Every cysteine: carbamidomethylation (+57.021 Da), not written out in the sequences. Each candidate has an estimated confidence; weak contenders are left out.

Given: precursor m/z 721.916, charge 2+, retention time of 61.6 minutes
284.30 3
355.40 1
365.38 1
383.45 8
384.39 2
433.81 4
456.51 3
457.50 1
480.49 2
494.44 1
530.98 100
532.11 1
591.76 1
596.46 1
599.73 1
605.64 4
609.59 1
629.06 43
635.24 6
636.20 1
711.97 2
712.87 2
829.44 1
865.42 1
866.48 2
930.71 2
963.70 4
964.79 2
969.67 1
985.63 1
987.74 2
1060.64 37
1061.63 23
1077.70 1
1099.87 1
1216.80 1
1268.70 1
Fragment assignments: 284.30 -> b3; 383.45 -> b4; 384.39 -> b4 iso1; 433.81 -> y8++; 456.51 -> y4; 457.50 -> y4 iso1; 530.98 -> y10++; 629.06 -> y12++; 963.70 -> y9; 964.79 -> y9 iso1; 987.74 -> b10; 1060.64 -> y10; 1061.63 -> y10 iso1
Match: SVPVPPPPTDPIVK 90%
Theoretical neutral mass: 1441.8181 Da
Matched intensity: 86%
Protein: Matrix-associated zinc metalloprotease FibA (fibA, Q1CZD2)
Precursor neutral mass: 1441.817 Da
Specificity: one end was not made by the enzyme
Order taken from the database: S1-V2, P7-D10, P11-K14

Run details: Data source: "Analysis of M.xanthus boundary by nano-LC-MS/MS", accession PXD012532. Source organism: Myxococcus xanthus DK 1622. The proteins were cleaved with trypsin. Fragment spectra were generated by CID and measured on LTQ Orbitrap Velos. Fragment m/z values are accurate only to about 0.5.